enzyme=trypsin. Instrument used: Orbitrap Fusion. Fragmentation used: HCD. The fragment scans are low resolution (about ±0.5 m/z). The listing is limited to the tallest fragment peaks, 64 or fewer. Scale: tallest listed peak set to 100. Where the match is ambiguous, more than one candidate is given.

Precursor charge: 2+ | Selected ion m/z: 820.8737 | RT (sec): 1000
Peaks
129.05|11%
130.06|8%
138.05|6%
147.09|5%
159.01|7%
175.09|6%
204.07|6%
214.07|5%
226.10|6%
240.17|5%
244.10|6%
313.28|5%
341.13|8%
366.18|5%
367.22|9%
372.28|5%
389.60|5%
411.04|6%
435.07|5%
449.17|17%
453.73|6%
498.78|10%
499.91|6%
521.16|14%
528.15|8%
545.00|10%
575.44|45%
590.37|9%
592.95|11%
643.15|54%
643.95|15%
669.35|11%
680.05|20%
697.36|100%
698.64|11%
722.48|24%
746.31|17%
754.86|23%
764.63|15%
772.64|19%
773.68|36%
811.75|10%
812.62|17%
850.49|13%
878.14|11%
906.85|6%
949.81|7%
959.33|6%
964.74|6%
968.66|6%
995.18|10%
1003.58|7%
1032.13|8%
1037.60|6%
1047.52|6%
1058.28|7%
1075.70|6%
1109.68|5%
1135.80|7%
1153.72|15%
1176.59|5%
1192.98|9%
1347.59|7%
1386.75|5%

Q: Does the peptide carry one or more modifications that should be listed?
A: No, none.

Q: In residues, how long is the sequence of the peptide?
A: It contains 15 residues.

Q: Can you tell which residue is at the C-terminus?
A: The residue is lysine (K).

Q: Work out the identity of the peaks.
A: 147.09 y1 | 449.17 y4 | 722.48 y7 | 850.49 y8 | 1153.72 y11 | 545.00 b5 | 129.05 y1-H2O | 244.10 y2-NH3 | 1135.80 y11-H2O | 341.13 b3-H2O | 528.15 b5-NH3 | 959.33 b9-NH3 | 811.75 precursor-H2O++

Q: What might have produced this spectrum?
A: EDNEGFVKGTDTSNK
Est. probability: 0.99
Also possible: n/a

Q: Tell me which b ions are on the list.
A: b5.

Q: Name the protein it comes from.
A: C-Jun-amino-terminal kinase-interacting protein 4 (Spag9, Q58A65), residues 296 to 310.

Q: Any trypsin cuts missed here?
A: Cleavage did not occur after K8; the total is 1.